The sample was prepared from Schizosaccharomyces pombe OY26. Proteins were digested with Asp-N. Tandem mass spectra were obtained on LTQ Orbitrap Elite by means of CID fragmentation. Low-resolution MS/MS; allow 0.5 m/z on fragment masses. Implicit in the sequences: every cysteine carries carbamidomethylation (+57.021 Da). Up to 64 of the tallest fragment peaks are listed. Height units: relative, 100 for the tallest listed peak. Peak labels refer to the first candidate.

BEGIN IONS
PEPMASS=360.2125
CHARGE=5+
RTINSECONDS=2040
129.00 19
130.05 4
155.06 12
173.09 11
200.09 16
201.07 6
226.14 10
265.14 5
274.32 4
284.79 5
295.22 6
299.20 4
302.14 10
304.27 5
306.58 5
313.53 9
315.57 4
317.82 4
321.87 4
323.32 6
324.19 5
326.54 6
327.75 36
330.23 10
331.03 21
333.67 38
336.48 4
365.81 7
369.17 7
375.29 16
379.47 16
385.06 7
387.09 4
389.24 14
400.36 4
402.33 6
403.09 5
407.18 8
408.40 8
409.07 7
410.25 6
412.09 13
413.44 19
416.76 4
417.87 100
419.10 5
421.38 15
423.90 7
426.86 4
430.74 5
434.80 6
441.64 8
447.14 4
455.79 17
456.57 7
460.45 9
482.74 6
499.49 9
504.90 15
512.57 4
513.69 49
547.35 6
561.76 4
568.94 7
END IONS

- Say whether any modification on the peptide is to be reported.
  The answer is no.

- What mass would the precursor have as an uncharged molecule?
  Computed: 1796.026 Da. Method: (m/z − 1.00728) × 5.

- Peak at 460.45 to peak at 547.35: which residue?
  The gap amounts to 86.90; the matching residue is serine (S) at residue mass 87.03.

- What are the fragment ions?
  155.06 b2-H2O, 173.09 b2, 330.23 b6++ or y3-NH3, 417.87 b11+++, 460.45 y4, 513.69 b9++, 547.35 y5

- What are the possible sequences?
  DGKRTTRPIPKSIAKE
ID confidence: high

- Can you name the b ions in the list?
  b2, b9 and b11.

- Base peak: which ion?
  The ion at m/z 417.87 is b11+++, corresponding to the first 11 residues (DGKRTTRPIPK), charge 3+.

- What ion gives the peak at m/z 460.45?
  The annotation at m/z 460.45 is y4, which stands for the last 4 residues (IAKE), charge 1+.